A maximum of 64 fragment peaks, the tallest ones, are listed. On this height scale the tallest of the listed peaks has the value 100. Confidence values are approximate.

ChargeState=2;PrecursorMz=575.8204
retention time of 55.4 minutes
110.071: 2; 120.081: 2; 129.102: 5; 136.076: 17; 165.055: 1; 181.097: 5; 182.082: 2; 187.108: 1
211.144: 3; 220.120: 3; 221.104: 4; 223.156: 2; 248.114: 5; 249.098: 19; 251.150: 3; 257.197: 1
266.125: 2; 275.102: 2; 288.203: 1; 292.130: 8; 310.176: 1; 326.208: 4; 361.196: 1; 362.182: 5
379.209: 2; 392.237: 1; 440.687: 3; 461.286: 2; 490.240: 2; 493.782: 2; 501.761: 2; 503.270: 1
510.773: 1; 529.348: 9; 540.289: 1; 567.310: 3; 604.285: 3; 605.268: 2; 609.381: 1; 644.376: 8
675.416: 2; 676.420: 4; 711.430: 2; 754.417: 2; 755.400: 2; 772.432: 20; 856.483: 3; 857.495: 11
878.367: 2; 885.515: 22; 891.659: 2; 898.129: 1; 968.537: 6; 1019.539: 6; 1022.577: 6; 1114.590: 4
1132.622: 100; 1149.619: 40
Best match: QHIQDGALRL
Confidence: 99%
Mods: none; Calculated monoisotopic mass: 1149.6255 Da; Error: +0.7 ppm; Share of listed intensity explained: 33%; Source protein: Mannosyl-oligosaccharide glucosidase (MOGS, Q13724)
Annotation: 288.203 = y2, 529.348 = y5, 644.376 = y6, 772.432 = y7, 885.515 = y8, 1022.577 = y9, 266.125 = b2, 379.209 = b3, 1019.539 = b9, 754.417 = y7-H2O, 755.400 = y7-NH3, 248.114 = b2-H2O, 249.098 = b2-NH3, 361.196 = b3-H2O, 362.182 = b3-NH3, 490.240 = b4-NH3, 604.285 = b5-H2O, 605.268 = b5-NH3, 501.761 = b9-NH3(2+), 567.310 = prec-NH3(2+), 110.071 = Imm-H

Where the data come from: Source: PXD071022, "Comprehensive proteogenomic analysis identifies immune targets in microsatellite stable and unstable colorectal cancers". The sample was prepared from Homo sapiens. The sample: material: primary tumor tissue (colon); clinical group: colorectal adenocarcinoma; extract: HLA class I peptides (W6/32 immunoprecipitation). Protease digestion: not performed. Which instrument? Orbitrap Ascend.